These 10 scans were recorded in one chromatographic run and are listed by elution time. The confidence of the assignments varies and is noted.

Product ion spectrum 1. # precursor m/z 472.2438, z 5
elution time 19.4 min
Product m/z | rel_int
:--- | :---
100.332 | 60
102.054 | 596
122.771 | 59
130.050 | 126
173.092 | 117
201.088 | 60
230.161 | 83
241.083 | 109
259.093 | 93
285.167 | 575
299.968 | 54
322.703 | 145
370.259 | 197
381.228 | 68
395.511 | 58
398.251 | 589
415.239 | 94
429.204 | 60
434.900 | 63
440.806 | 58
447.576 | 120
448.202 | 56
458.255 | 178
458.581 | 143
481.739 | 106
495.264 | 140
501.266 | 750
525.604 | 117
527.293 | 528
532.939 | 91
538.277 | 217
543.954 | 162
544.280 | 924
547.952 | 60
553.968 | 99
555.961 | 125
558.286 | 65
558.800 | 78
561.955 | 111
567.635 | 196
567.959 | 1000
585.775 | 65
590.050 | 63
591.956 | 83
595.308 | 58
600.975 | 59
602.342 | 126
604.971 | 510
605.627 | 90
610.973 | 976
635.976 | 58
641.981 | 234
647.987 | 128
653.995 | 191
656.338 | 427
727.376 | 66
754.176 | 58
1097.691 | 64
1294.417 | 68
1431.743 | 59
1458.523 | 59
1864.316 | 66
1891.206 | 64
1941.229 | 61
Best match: RQLEEAEEESQRIN(+0.98)ANRRK (tentative, 60%); RQLEEAEEESQ(+0.98)RINANRRK (doubtful, 35%)
Annotated peaks (best match):
567.96: y14(3+)
610.97: y15(3+)
544.28: y13(3+)
501.27: y12(3+)
102.05: immonium E
398.25: b3
285.17: b2
527.29: b4
656.34: b5
370.26: a3
654.00: y16(3+)
458.26: y11(3+)
322.70: y5(2+)
173.09: internal EA-CO
241.08: internal EE-H2O
415.24: y10(3+)
259.09: internal EE
230.16: y3(2+)
381.23: b3-NH3
727.38: b6
590.05: precursor(4+)
201.09: internal EA

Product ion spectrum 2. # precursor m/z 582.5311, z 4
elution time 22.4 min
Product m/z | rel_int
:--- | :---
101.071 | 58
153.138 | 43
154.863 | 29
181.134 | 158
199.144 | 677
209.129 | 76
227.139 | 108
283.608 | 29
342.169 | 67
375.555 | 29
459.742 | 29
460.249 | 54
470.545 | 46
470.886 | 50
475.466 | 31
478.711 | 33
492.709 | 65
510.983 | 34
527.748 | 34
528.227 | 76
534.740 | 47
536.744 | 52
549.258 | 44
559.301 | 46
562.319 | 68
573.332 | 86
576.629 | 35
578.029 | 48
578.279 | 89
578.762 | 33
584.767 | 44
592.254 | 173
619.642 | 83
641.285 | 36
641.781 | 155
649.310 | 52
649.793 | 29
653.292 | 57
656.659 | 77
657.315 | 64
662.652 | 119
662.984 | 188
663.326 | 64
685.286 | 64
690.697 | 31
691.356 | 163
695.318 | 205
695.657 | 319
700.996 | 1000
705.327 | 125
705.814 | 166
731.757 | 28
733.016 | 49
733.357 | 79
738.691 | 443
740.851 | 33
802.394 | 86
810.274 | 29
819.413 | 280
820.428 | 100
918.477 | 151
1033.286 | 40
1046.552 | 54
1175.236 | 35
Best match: (+42.01)-ALDEETRSHEAQVQEMRQK (confident, 99%)
PTMs: acetylation on the N-terminus
Annotated peaks:
701.00: y17(3+)
199.14: a2
738.69: y18(3+)
819.41: y6
662.98: y16(3+) 13C
691.36: y5
918.48: y7
705.33: b12(2+)
662.65: y16(3+)
227.14: b2
578.28: precursor-NH3(4+)
802.39: y6-NH3
619.64: y15(3+)
209.13: b2-H2O
562.32: y4
342.17: b3
101.07: immonium Q
1046.55: y8
578.03: precursor-H2O(4+)
559.30: y9(2+)
470.55: b12(3+)
641.29: b11(2+)
576.63: y14(3+)
459.74: y7(2+)

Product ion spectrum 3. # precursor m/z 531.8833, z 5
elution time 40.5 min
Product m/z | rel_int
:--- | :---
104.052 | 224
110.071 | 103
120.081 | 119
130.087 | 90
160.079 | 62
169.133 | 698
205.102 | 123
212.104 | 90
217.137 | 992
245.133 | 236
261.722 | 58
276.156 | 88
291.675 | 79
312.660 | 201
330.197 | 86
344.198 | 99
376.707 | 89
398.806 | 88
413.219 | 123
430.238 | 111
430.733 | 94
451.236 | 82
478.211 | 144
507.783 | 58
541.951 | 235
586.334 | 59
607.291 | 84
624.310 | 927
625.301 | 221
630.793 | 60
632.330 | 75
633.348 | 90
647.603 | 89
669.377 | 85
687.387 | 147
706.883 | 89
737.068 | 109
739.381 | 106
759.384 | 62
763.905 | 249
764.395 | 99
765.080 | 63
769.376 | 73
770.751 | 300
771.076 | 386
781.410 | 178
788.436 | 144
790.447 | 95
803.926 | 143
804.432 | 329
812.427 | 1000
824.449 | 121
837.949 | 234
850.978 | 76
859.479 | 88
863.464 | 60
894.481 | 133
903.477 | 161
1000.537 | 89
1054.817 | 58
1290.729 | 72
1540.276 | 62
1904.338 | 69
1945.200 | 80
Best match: LMTTLRNTTPNFVRC(+57.02)IIPNHEK (confident, 99%)
PTMs: carbamidomethylation on C15
Annotated peaks:
812.43: y13(2+)
217.14: a2
624.31: y5
804.43: y20(3+)
770.75: y19(3+)
763.91: y12(2+)
245.13: b2
541.95: y13(3+)
104.05: immonium M
312.66: y5(2+)
903.48: b15(2+)
478.21: internal PNHE
803.93: y13-NH3(2+)
413.22: y3
120.08: immonium F
737.07: y18(3+)
110.07: immonium H
212.10: internal PN
130.09: y1-NH3
633.35: y10(2+)
706.88: y11(2+)
276.16: y2
607.29: y5-NH3
507.78: b9-H2O(2+)

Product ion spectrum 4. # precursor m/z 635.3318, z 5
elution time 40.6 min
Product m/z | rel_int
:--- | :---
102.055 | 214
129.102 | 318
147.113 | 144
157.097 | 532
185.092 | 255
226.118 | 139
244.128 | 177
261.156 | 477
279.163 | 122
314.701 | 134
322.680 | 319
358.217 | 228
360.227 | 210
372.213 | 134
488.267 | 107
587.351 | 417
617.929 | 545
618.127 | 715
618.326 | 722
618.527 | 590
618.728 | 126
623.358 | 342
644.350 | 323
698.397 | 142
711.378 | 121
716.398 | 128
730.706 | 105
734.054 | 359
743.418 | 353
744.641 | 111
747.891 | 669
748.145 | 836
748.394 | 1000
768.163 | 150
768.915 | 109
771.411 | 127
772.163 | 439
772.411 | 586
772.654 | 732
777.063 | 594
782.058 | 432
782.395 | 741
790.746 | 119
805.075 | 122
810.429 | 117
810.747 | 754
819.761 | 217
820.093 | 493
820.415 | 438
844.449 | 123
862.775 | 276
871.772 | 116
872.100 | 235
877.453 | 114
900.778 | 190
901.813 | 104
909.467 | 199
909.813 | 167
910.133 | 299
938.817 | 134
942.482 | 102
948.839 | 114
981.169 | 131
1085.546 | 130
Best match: SPFRVGVTEGC(+57.02)DPTRVRAFGPGLEGGLVNK (confident, 99%)
PTMs: carbamidomethylation on C11
Annotated peaks:
810.75: y23(3+)
782.40: b22(3+) 13C
618.33: y29(5+) 13C2
618.13: y29(5+) 13C
777.06: y22(3+)
618.53: y29(5+) 13C3
617.93: y29(5+)
157.10: a2
820.09: b23(3+) 13C
261.16: y2
782.06: b22(3+)
587.35: y6
734.05: y21(3+)
743.42: b7
623.36: y18(3+)
644.35: b6
322.68: b6(2+)
129.10: y1-H2O
862.78: b24(3+)
185.09: b2
819.76: b23(3+)
102.06: immonium E
360.23: y3
900.78: b26(3+)
244.13: y2-NH3
147.11: y1
372.21: b7(2+)
716.40: y7
488.27: b4
730.71: b20(3+)

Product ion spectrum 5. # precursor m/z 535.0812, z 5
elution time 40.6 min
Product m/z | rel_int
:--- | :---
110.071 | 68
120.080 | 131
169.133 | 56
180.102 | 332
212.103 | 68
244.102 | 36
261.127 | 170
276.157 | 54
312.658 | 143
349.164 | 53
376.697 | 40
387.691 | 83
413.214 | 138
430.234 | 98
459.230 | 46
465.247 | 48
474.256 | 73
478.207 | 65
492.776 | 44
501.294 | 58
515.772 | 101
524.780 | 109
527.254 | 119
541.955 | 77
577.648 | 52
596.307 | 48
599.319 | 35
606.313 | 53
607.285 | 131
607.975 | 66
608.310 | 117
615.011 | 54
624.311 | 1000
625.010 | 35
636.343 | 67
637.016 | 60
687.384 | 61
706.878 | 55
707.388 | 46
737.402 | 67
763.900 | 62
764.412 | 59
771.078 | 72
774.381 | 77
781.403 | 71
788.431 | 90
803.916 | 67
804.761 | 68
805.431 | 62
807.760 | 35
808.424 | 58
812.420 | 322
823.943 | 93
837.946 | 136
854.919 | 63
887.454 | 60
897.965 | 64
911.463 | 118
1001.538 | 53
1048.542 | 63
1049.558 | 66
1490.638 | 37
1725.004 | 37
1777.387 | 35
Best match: LM(+15.99)TTLRNTTPNFVRC(+57.02)IIPNHEK (confident, 99%)
PTMs: oxidation on M2 and carbamidomethylation on C15
Annotated peaks:
624.31: y5
812.42: y13(2+)
261.13: b2
312.66: y5(2+)
413.21: y3
607.29: y5-NH3
120.08: immonium F
527.25: y4
911.46: b15(2+)
608.31: b15(3+) 13C
524.78: b9(2+)
515.77: b9-H2O(2+)
541.96: y13(3+)
474.26: b8(2+)
212.10: internal PN
110.07: immonium H
803.92: y13-NH3(2+)
737.40: y6
607.98: b15(3+)
478.21: internal PNHE
1048.54: b9
763.90: y12(2+)
706.88: y11(2+)
276.16: y2
349.16: internal PNH
465.25: b8-H2O(2+)

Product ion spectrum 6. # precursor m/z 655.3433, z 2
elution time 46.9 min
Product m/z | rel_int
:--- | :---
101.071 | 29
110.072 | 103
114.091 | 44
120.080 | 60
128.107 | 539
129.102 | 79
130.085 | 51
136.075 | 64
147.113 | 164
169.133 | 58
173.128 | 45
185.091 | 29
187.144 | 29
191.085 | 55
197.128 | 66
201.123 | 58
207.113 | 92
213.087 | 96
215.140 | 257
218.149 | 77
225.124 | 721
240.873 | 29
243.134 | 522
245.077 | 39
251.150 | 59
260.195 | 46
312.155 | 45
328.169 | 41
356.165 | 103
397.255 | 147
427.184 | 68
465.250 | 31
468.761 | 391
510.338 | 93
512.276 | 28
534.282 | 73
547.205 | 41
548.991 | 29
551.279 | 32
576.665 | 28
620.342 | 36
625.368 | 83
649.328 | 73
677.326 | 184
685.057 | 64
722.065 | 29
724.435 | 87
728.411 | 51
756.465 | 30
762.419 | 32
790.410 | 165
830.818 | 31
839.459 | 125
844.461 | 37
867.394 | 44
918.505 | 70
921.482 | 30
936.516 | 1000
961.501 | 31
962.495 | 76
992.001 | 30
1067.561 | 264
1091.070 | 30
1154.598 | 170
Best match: (+42.01)-ISMPDVDLHLK (confident, 99%)
PTMs: acetylation on the N-terminus
Annotated peaks:
936.52: y8
225.12: b2-H2O
128.11: a1
243.13: b2
468.76: y8(2+)
1067.56: y9
215.14: a2
677.33: internal PDVDLH
1154.60: y10
147.11: y1
397.26: y3
839.46: y7
110.07: immonium H
356.17: b3-H2O
213.09: internal PD
510.34: y4
724.44: y6
625.37: y5
129.10: y1-H2O
534.28: y9(2+)
918.51: y8-H2O
427.18: internal PDVD
251.15: internal LH
130.09: y1-NH3
260.20: y2
312.16: internal PDV
185.09: internal PD-CO

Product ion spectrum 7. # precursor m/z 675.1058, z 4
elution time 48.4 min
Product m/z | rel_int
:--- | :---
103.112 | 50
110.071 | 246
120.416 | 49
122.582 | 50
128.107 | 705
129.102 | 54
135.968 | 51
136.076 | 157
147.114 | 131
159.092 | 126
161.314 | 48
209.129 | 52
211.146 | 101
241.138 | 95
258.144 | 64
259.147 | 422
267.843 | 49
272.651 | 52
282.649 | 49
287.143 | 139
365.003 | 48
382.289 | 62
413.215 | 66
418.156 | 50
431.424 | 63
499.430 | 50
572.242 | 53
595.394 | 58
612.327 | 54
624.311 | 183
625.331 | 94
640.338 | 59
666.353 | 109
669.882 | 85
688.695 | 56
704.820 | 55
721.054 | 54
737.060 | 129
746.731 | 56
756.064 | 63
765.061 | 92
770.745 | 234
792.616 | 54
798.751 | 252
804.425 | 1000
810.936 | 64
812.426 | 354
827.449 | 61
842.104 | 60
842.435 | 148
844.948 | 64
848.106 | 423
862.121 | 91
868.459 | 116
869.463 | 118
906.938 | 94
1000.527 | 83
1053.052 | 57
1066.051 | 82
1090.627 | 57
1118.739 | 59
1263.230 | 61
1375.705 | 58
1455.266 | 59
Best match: (+42.01)-LMTTLRNTTPNFVRC(+57.02)IIPNHEK (fairly confident, 90%)
PTMs: acetylation on the N-terminus and carbamidomethylation on C15
Annotated peaks:
804.43: y20(3+)
128.11: a1
848.11: y21(3+)
259.15: a2
812.43: y13(2+)
110.07: immonium H
770.75: y19(3+)
624.31: y5
287.14: b2
147.11: y1
737.06: y18(3+)
211.15: internal IP
413.22: y3
258.14: y2-H2O
129.10: y1-H2O

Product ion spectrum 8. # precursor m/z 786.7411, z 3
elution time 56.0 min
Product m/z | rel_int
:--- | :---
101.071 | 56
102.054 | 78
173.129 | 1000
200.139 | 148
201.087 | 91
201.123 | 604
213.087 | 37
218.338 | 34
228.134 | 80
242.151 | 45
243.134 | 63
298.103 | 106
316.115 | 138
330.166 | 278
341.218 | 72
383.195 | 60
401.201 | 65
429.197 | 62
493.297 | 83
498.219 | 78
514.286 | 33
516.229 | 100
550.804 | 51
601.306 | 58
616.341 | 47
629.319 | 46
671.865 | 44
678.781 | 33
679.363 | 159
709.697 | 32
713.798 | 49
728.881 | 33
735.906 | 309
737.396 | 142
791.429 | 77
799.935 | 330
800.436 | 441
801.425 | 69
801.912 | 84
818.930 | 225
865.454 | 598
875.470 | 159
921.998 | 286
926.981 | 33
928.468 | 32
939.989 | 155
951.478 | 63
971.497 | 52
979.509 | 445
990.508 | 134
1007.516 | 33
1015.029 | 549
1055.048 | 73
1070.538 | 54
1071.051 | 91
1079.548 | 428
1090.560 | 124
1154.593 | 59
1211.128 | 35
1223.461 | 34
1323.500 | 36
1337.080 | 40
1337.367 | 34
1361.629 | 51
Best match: SLEADLMQLQEDLAAAERARK (confident, 99%)
PTMs: none
Annotated peaks:
173.13: a2
201.12: b2
865.45: y15(2+)
1015.03: y18(2+)
979.51: y17(2+)
800.44: y14(2+) 13C
1079.55: y19(2+)
799.94: y14(2+)
735.91: y13(2+)
922.00: y16(2+)
330.17: b3
679.36: y12(2+)
316.12: internal EAD
298.10: internal EAD-H2O
516.23: b5
201.09: internal EA
493.30: y9(2+)
498.22: b5-H2O
102.05: immonium E
401.20: b4
243.13: internal LE
429.20: internal LEAD
383.20: b4-H2O
101.07: immonium Q
1070.54: y19-H2O(2+)
629.32: b6
242.15: internal QL

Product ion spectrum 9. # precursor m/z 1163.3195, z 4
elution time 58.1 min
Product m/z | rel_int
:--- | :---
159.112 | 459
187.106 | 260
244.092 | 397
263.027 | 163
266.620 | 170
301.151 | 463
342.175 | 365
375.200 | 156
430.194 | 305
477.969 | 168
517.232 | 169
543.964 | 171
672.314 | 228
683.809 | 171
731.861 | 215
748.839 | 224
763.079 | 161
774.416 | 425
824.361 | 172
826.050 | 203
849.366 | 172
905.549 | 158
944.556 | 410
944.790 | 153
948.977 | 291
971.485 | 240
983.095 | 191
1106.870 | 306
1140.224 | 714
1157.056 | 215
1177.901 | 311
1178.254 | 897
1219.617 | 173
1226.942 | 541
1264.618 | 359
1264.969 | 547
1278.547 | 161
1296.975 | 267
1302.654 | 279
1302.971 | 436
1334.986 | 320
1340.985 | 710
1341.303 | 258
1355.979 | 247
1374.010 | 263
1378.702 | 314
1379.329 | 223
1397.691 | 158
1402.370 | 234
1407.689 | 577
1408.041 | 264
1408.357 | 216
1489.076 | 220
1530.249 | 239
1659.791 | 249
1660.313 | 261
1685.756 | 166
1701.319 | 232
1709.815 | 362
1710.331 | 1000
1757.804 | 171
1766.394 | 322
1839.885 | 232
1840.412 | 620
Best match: SVNESLNNLFITEEDYQALRTSIDAYDNFDNISLAQRLEK selected as M+1 (tentative, 55%); SVNESLNNLFITEEDYQ(+0.98)ALRTSIDAYDNFDNISLAQRLEK (doubtful, 25%)
Annotated peaks (best match):
1710.33: y29(2+) 13C
1140.22: y29(3+)
1226.94: y31(3+)
301.15: b3
159.11: a2
774.42: y13(2+)
944.56: y8
342.18: internal LNN
1709.82: y29(2+)
1264.62: y32(3+)
1766.39: y30(2+)
1177.90: y30(3+)
430.19: b4
948.98: y16(2+)
1302.65: y33(3+)
187.11: b2
971.49: b9
1530.25: y26(2+)
1701.32: y29-NH3(2+)
1839.89: y31(2+)
1157.06: y20(2+)
1219.62: b21(2+)
517.23: b5
375.20: internal NLF

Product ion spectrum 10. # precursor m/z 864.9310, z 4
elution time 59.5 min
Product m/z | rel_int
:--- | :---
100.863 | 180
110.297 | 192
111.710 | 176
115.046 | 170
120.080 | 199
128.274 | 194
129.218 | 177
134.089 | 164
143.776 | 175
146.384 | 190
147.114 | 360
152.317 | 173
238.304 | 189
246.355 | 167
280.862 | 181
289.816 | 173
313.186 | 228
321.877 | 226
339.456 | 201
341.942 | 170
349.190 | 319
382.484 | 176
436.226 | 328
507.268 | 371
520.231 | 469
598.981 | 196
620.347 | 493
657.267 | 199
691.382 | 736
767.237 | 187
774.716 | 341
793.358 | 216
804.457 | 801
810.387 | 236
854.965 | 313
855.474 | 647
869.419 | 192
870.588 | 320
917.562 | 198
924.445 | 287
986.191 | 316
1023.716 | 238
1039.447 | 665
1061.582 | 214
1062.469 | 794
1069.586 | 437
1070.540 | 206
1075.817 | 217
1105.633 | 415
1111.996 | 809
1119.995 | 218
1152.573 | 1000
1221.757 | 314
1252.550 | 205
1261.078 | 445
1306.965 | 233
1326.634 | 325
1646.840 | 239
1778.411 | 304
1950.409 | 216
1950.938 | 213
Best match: PHDIFEANDLFENTNHTQVQSTLLALASMAK selected as M+1 (fairly confident, 90%)
PTMs: none
Annotated peaks:
1152.57: y21(2+)
1112.00: b19(2+)
804.46: y8
1062.47: b18(2+)
691.38: y7
1039.45: b9
620.35: y6
520.23: b9(2+)
1261.08: b22-H2O(2+)
1105.63: y11
507.27: y5
147.11: y1
436.23: y4
1326.63: b23(2+)
349.19: y3
810.39: b7
1070.54: y20-NH3(2+)
120.08: immonium F
917.56: y9

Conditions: The material is from Homo sapiens. Proteins were cut into peptides with trypsin. The method of fragmentation was HCD.